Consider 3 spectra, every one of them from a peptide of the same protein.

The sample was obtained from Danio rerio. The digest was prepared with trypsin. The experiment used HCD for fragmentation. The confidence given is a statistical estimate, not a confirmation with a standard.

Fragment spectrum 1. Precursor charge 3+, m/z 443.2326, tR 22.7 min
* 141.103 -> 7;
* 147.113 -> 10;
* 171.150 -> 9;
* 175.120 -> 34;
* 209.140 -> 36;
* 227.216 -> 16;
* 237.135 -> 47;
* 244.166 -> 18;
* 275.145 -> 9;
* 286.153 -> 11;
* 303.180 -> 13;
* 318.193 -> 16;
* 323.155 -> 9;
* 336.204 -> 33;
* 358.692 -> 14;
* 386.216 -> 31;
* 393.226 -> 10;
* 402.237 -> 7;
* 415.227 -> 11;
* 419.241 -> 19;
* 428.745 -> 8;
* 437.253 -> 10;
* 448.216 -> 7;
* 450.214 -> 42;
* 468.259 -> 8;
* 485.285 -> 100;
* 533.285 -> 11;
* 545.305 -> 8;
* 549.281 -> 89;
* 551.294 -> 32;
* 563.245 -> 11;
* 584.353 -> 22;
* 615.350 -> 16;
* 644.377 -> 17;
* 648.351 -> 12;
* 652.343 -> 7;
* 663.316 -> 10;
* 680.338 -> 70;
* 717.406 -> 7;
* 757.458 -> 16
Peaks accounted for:
y1 175.120
a2 209.140
b2 237.135
y4 2+ 275.145
y2-NH3 286.153
y2 303.180
b3-H2O 318.193
b3 336.204
y3-CH4SO 386.216
b4-H2O 419.241
b4 437.253
y3 450.214
y4-CH4SO 485.285
b5-H2O 533.285
y4 549.281
b5 551.294
y5-CH4SO 584.353
y5 648.351
a6 652.343
b6-NH3 663.316
b6 680.338
Proposed sequence: HVVTNEVVM[Oxidation]QR
Confidence: secure, 99%
Not ruled out: none found

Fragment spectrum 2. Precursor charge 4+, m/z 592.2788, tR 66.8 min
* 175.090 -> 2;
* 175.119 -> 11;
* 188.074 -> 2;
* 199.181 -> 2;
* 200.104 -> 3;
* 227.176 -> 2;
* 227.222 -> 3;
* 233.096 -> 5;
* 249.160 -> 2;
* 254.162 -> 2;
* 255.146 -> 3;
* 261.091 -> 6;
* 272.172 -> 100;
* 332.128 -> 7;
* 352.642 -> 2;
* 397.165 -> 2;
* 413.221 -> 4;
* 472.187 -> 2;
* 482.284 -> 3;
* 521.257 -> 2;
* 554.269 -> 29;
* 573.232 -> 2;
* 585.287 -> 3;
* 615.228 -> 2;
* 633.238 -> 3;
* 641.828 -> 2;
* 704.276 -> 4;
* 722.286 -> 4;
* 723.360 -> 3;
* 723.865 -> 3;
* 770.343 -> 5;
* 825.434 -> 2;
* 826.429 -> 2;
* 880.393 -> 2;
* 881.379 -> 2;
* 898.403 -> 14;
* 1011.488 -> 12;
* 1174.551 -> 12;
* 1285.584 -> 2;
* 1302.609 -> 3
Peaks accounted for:
y1 175.119
int(AQ) 200.104
a2 233.096
y2-H2O 254.162
y2-NH3 255.146
b2 261.091
y2 272.172
b3 332.128
y7 2+ 413.221
y9 2+ 521.257
int(PANRD) 554.269
y10 2+ 585.287
b6-H2O 633.238
y11 2+ 641.828
b7-H2O 704.276
b7 722.286
y12 2+ 723.360
y12 2+ isotope 723.865
y7 825.434
Proposed sequence: MEAMTSAAQYIQTDPANRDPR
Confidence: secure, 99%
Not ruled out: none found

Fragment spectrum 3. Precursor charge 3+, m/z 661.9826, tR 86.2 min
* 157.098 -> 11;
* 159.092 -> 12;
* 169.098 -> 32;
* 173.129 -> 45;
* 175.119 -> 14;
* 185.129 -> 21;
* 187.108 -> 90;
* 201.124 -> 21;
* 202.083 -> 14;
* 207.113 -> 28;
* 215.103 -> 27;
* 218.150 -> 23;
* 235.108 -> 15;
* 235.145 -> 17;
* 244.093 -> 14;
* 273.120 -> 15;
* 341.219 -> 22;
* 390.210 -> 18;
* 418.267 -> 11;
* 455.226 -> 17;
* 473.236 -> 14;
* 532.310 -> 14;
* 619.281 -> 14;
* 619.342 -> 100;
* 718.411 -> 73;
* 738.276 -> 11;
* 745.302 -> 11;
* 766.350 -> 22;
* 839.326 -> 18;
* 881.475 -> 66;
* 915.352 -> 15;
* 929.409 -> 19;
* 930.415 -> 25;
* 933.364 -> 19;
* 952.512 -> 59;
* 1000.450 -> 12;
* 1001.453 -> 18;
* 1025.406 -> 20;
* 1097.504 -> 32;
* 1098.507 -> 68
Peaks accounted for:
int(GV) 157.098
int(IA) 185.129
a2 187.108
y2-NH3 201.124
int(SN) 202.083
int(AY-CO) 207.113
b2 215.103
y2 218.150
int(AY) 235.108
int(DQ) 244.093
y4 418.267
y5 532.310
y6 619.342
y7 718.411
b7 745.302
y8 881.475
b9-H2O 915.352
b9 933.364
y9 952.512
Proposed sequence: DVDQTEGMGVAYVSNSIAK
Confidence: secure, 99%
Not ruled out: none found
Probable co-eluting peptide: TVSNAVITVPAYFNDSQR [z=3] - y1 175.119, y3 390.210, b5 473.236, y5 619.281, y6 766.350, y7 929.409, y8 1000.450, y9 1097.504

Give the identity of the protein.
Gelsolin (gsna, A0A8M9P366).

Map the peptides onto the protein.
HVVTNEVVMQR (126-136), DVDQTEGMGVAYVSNSIAK (346-364), MEAMTSAAQYIQTDPANRDPR (677-697).

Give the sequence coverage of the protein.
51 of 738 residues, which is 7%.